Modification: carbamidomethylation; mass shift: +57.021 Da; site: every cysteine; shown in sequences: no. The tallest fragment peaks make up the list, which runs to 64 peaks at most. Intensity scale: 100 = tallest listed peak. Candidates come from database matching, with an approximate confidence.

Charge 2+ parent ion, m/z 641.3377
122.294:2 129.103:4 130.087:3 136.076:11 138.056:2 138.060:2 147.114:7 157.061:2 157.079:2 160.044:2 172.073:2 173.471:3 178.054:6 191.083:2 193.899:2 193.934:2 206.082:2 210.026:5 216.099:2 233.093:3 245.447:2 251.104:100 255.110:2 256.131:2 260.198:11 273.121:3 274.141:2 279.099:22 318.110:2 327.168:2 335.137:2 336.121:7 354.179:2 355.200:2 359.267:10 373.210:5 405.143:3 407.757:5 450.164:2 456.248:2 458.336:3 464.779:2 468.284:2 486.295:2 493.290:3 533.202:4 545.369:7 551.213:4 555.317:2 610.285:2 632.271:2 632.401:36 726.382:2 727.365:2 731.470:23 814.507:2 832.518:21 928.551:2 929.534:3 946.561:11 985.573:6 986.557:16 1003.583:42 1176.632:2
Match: DYGNTVSSVVLK
Certainty: high, 99%
PTMs: none
Precursor error: -0.3 ppm
Intensity explained: 87%
Cleavages seen: 10 of 11
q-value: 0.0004
Order not fixed by the main ion series: D1-Y2
Fragment annotation:
122.294 2 n/a
129.103 4 y1-H2O
130.087 3 y1-NH3
136.076 11 Y immonium
138.056 2 n/a
138.060 2 n/a
147.114 7 y1
157.061 2 n/a
157.079 2 n/a
160.044 2 n/a
172.073 2 int(GN)
173.471 3 n/a
178.054 6 n/a
191.083 2 n/a
193.899 2 n/a
193.934 2 n/a
206.082 2 n/a
210.026 5 n/a
216.099 2 int(NT)
233.093 3 n/a
245.447 2 n/a
251.104 100 a2
255.110 2 int(GNT-H2O)
256.131 2 int(VSS-H2O)
260.198 11 y2
273.121 3 int(GNT)
274.141 2 int(VSS)
279.099 22 b2
318.110 2 b3-H2O
327.168 2 n/a
335.137 2 int(YGN)
336.121 7 b3
354.179 2 n/a
355.200 2 n/a
359.267 10 y3
373.210 5 int(VSSV)
405.143 3 n/a
407.757 5 y8-H2O(2+)
450.164 2 b4
456.248 2 n/a
458.336 3 y4
464.779 2 y9-H2O(2+)
468.284 2 n/a
486.295 2 n/a
493.290 3 y10-H2O(2+)
533.202 4 b5-H2O
545.369 7 y5
551.213 4 b5
555.317 2 n/a
610.285 2 n/a
632.271 2 b6-H2O
632.401 36 y6
726.382 2 n/a
727.365 2 n/a
731.470 23 y7
814.507 2 y8-H2O
832.518 21 y8
928.551 2 y9-H2O
929.534 3 y9-NH3
946.561 11 y9
985.573 6 y10-H2O
986.557 16 y10-NH3
1003.583 42 y10
1176.632 2 n/a

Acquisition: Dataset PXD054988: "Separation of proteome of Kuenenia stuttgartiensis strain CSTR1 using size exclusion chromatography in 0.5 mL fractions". organism=Candidatus Kuenenia stuttgartensis. Recorded for this sample: run type: fraction series; strain: CSTR1; material: cell extract; extract: size exclusion fraction F4 (0.5 mL); fraction: F4. The protease used was trypsin. MS/MS on Orbitrap Fusion, fragmentation by HCD.